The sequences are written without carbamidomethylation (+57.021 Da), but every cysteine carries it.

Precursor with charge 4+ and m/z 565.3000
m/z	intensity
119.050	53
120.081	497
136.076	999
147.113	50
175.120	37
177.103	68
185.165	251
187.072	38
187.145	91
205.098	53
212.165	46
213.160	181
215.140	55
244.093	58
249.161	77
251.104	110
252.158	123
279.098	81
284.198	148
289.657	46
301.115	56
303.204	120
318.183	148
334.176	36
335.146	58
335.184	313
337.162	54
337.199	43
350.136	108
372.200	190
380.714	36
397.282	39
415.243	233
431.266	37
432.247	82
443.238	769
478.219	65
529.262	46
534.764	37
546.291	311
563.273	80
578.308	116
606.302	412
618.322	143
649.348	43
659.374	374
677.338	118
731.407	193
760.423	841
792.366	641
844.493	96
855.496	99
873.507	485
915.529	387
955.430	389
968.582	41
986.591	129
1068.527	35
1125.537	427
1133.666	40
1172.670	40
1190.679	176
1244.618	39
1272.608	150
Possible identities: {"RSQAYADYIGFILTLNEGVK": "99%"}
Mods: none | Chemical formula: C103H160N26O31 | Mass error: -1.5 ppm | Matched intensity: 80% | Bond coverage: 16 of 19 | Source protein: Serine/threonine-protein phosphatase 2A activator (PTPA, Q15257)
Fragment assignments:
imm. Y: 136.076
y7: 760.423
b4: 443.238
b7: 792.366
imm. F: 120.081
y8: 873.507
b10: 1125.537
b5: 606.302
b8: 955.430
y6: 659.374
y5: 546.291
a4: 415.243
b3: 372.200
y11: 1190.679
b11: 1272.608
IGF internal: 318.183
y9: 986.591
y3: 303.204
b6: 677.338
a5: 578.308
DY-CO internal: 251.104
YAD internal: 350.136
y8-H2O: 855.496
LT-CO internal: 187.145
y4: 432.247
DY internal: 279.098
b10++: 563.273
GF-CO internal: 177.103
b8++: 478.219
NE internal: 244.093
NEG internal: 301.115
LT internal: 215.140
GF internal: 205.098
y1: 147.113
y5-NH3: 529.262
a6: 649.348
y9-H2O: 968.582
y11-H2O: 1172.670
y10: 1133.666
a11: 1244.618
AD internal: 187.072
b9++: 534.764
IGFI internal: 431.266
YIG internal: 334.176
y7++: 380.714
Probably mixed in: LVALLNTLDR [z=2] - y1 175.120, b2 213.160, b3 284.198, b4 397.282, y5 618.322, y6 731.407, y7 844.493, y8 915.529

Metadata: The sample analysed here came from Homo sapiens. The proteins were cleaved with trypsin. How were the ions fragmented? By HCD.